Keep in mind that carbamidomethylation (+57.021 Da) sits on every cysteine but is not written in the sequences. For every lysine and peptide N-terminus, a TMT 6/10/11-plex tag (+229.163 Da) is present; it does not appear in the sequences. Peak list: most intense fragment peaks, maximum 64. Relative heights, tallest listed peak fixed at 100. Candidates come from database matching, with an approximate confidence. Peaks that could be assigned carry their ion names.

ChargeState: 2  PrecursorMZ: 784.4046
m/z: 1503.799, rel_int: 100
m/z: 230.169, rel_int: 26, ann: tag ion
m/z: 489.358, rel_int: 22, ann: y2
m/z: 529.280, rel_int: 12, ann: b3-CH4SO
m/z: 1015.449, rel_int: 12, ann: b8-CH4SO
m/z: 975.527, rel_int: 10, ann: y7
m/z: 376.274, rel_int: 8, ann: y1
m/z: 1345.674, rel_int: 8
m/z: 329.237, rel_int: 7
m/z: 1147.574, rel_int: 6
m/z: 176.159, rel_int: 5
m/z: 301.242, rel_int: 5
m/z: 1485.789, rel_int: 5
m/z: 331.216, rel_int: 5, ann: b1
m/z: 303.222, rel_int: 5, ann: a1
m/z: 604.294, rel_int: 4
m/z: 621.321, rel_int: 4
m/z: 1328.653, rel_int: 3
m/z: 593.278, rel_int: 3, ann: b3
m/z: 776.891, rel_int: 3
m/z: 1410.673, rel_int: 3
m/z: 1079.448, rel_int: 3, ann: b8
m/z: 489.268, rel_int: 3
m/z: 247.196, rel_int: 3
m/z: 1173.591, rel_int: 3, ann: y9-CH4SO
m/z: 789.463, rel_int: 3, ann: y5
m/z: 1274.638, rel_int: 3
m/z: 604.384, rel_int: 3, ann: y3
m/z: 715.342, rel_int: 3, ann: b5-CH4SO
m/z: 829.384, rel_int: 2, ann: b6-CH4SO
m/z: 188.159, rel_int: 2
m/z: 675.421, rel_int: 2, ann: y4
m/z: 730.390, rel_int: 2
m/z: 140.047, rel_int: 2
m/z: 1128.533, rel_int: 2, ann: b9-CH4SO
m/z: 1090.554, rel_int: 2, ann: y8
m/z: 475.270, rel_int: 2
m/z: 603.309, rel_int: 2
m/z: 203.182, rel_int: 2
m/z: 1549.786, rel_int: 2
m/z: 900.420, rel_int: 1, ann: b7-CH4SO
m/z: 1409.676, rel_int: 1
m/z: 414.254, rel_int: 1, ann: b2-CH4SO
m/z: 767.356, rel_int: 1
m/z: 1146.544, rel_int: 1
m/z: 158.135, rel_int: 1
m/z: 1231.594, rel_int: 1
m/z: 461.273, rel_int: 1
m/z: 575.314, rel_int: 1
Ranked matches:
1. TM[+15.9949]DGENADLK	99%
Modified residues: oxidation on M2
Chemical formula: C59[13C]8H112N14[15N]2O24S
Monoisotopic mass: 1566.7965 Da
Intensity explained: 41%
Bond coverage: 8 of 9
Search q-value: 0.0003
From protein: Peptidase metallopeptidase domain-containing protein (NEMVEDRAFT_v1g15302, A7SCE7)
Organism: Nematostella vectensis
Neutral mass: 1566.795 Da
Stretches of unproven order: G4-E5

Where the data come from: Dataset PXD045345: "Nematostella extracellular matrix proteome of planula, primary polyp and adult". Species sampled: Nematostella vectensis. Experimental condition: material: decellularized mesoglea (extracellular matrix). Enzyme used for proteolysis: trypsin. Source instrument: Q Exactive.